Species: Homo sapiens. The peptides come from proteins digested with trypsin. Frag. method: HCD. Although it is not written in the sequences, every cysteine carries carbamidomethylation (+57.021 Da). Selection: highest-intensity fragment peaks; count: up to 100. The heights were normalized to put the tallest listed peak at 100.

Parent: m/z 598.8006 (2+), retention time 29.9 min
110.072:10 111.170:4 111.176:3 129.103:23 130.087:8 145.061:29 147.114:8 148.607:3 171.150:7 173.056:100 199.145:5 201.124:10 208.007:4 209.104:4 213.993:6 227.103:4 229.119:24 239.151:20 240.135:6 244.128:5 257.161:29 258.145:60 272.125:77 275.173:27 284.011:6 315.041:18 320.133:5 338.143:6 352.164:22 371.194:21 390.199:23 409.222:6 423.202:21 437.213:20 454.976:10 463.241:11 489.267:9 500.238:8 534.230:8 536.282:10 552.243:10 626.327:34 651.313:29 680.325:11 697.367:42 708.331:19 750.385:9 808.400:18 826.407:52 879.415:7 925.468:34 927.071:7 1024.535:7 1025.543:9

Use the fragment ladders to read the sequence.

For precursor m/z 598.8006 and charge 2+: neutral mass 1195.587 Da.

With water plus a proton (19.018) as the starting point, the y ladder from the C-terminus reads:
y1 147.114: +128.096 = K
y2 275.173: +128.059 = Q
y3 390.199: +115.026 = D
y4 489.267: +99.068 = V
y5 626.327: +137.060 = H
y6 697.367: +71.040 = A
y7 826.407: +129.040 = E
y8 925.468: +99.061 = V
y9 1024.535: +99.067 = V
Interval from the last y ion to the full peptide (MH+): 172.06 = a gap consistent with D + G

We read the b series from the N-terminus, starting from a proton (1.007):
b(n) 173.056: +172.049 = a gap consistent with D + G
b(n) 272.125: +99.069 = V
b(n) 371.194: +99.069 = V
b(n) 500.238: +129.044 = E
b(n) 708.331: +208.093 = a gap consistent with A + H

So far the sequence reads <172.049>VVEAHVDQK, with masses in place of the unread parts.

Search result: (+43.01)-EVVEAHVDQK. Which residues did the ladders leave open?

The gap of 172.049 is (+43.01)-E, calculated 172.048.
The whole peptide comes to 1195.583 Da, against 1195.587 measured.

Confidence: 99%
Fragment ions: imm. H 110.07, y1-H2O 129.10, y1-NH3 130.09, a1 145.06, y1 147.11, int(VV-CO) 171.15, b1 173.06, int(VV) 199.15, int(VE-CO) 201.12, int(AH) 209.10, int(VE) 229.12, a2 244.13, y2-H2O 257.16, y2-NH3 258.15, b2 272.13, y2 275.17, int(HVD) 352.16, b3 371.19, y3 390.20, int(AHVD) 423.20, int(VEAH) 437.21, y8^2+ 463.24, y4 489.27, b4 500.24, y5 626.33, y6 697.37, b6 708.33, y7-H2O 808.40, y7 826.41, y8 925.47, y9 1024.54, y9 isotope 1025.54